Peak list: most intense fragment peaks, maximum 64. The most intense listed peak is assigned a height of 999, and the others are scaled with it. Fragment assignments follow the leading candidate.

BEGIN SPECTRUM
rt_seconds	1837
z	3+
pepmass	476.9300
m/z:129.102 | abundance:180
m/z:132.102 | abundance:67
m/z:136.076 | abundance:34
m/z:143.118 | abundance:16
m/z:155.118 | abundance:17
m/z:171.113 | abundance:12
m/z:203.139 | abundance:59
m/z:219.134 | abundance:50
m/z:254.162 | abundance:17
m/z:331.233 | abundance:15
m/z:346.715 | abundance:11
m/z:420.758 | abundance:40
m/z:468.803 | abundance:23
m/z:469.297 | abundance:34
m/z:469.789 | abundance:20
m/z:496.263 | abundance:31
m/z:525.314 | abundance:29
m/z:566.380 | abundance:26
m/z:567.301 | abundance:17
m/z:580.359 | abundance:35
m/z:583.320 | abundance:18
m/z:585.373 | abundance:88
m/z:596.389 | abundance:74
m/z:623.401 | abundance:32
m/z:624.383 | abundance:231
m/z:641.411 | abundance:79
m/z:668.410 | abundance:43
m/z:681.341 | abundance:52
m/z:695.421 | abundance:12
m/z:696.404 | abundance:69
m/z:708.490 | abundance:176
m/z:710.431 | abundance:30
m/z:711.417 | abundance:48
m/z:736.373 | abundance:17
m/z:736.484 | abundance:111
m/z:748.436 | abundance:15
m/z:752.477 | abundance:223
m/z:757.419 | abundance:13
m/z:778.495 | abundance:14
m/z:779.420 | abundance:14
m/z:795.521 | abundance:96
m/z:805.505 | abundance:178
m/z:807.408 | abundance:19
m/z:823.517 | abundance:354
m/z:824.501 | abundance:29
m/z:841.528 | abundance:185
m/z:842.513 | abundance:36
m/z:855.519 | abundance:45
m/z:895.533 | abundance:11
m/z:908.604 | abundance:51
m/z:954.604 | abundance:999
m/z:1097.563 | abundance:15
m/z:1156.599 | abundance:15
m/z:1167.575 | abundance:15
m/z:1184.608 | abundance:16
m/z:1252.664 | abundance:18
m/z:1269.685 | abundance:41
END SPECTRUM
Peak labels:
mz,ion
585.373,y5
132.102,y1
681.341,b6
136.076,imm. Y
496.263,b4
567.301,b5
254.162,b2
1097.563,b9
748.436,y6
1167.575,b10-NH3
Interpretation: RPQNANYPRSIL [0.90]
Mods: none | Elemental formula: C62H101N21O18 | Precursor mass error: +3.4 ppm | Matched intensity: 8% | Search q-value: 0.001 | Source protein: Transcription intermediary factor 1-alpha (TRIM24, O15164) | Neutral mass: 1427.768 Da | Residues whose order the peaks leave open: R1-P2, Q3-N4, P8-R9, S10-I11
Likely co-fragmented peptide: GPRLTVKAL (2+), giving y2 203.139, y3 331.233, b5 525.314, b6 624.383, b7 752.477, b8 823.517

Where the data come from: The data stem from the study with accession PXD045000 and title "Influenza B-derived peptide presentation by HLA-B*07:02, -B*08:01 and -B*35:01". Biological source: Homo sapiens. The spectra come from peptides that were not subjected to protease digestion. Measurements were performed with Q Exactive as the instrument.